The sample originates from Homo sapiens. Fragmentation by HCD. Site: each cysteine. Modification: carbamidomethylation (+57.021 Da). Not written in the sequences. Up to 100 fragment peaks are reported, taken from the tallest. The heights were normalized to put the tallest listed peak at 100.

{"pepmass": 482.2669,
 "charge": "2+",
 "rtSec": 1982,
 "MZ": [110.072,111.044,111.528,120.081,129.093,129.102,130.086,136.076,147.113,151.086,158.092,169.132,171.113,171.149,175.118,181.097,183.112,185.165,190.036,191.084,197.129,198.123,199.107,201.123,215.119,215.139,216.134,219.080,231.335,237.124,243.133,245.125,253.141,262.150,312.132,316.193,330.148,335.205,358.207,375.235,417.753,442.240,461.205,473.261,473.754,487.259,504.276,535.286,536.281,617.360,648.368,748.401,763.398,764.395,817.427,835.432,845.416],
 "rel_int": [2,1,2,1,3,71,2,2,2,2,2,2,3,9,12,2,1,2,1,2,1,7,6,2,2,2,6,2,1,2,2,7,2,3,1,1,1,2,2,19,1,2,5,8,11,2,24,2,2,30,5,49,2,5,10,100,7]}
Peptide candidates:
1. KSMIEISR [0.99]
PTMs: none; Calculated monoisotopic mass: 962.5219 Da; Bonds covered: 7 of 7; Neutral mass: 962.519 Da; Residues whose order the peaks leave open: none
Identified fragments:
  158.092 y1-NH3
  175.118 y1
  183.112 internal-IS-H2O
  191.084 internal-SM-CO
  198.123 b2-H2O
  199.107 b2-NH3
  201.123 internal-IS
  215.139 internal-IE-CO
  216.134 b2
  219.080 internal-SM
  243.133 internal-IE
  245.125 y2-NH3
  262.150 y2
  330.148 b3-NH3
  358.207 y3-NH3
  375.235 y3
  461.205 internal-SMIE
  473.261 p-H2O++
  473.754 p-NH3++
  487.259 internal-MIEI
  504.276 y4
  617.360 y5
  748.401 y6
  817.427 y7-H2O
  835.432 y7